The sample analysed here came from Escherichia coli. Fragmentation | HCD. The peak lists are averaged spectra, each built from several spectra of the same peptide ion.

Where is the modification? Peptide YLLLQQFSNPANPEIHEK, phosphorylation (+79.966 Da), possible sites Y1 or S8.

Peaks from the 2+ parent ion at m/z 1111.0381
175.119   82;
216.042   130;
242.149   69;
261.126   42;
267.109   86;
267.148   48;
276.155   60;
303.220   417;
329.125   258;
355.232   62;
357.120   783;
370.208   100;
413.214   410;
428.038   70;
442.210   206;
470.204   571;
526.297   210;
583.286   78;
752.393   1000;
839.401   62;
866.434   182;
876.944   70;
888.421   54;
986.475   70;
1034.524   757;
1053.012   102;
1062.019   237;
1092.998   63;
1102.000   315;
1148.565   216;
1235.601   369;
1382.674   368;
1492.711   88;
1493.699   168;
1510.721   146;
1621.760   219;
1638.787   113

Modification at Y1 explains b2 at 357.120, b3 at 470.204 and y11 at 1235.601; modification at S8 does not. Modification site Y1, peptide Y(ph)LLLQQFSNPANPEIHEK.

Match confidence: very high
Matched peaks: y2 (276.155); y3 (413.214); y4 (526.297); y6 (752.393); y7 (866.434); y9 (1034.524); y10 (1148.565); y11 (1235.601); y12 (1382.674); y13 (1510.721); y14 (1638.787); b2 (357.120); b3 (470.204); b4 (583.286); b6 (839.401); b7 (986.475); y13-H2O (1492.711); y13-NH3 (1493.699); y14-NH3 (1621.760); a1 (216.042); a2 (329.125); a3 (442.210); internal LQ (242.149); internal HE (267.109); internal LLQ (355.232); internal LQQ (370.208)